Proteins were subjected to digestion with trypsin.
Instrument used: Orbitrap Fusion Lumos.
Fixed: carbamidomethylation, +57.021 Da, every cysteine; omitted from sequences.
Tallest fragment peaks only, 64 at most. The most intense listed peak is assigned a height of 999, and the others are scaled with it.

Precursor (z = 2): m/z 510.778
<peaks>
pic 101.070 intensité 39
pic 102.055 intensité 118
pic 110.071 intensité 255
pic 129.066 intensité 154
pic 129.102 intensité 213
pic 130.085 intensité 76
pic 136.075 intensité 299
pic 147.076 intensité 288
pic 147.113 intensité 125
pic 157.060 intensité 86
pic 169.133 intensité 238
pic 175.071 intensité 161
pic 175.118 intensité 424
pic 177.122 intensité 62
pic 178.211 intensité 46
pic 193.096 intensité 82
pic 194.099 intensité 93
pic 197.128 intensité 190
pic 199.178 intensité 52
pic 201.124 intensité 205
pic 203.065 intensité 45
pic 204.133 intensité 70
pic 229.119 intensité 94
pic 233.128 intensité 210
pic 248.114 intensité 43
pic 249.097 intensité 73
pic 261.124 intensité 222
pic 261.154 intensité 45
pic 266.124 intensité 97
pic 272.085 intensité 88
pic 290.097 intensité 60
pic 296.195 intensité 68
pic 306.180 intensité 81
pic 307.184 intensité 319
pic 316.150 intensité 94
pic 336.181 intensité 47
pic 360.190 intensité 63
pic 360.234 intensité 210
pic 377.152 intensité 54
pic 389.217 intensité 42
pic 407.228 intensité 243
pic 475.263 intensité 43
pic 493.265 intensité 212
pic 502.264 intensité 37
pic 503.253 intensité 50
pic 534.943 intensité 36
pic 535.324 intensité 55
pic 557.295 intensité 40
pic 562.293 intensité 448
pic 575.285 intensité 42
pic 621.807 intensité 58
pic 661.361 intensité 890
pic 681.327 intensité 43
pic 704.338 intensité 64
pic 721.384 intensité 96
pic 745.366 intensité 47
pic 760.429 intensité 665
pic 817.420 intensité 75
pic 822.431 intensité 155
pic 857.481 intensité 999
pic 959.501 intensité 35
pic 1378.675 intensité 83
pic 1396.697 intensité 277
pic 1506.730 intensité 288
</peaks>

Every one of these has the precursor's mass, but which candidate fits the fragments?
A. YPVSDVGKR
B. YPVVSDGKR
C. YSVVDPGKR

B, which is YPVVSDGKR.

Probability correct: 99%
Peak assignments: 136.075 -> immonium Y, 169.133 -> int(PV-CO), 175.071 -> int(SD-CO), 175.118 -> y1, 197.128 -> int(PV), 203.065 -> int(SD), 233.128 -> a2, 261.124 -> b2, 296.195 -> int(PVV), 360.190 -> b3, 360.234 -> y3, 475.263 -> y4, 502.264 -> precursor-NH3 2+, 562.293 -> y5, 661.361 -> y6, 760.429 -> y7, 857.481 -> y8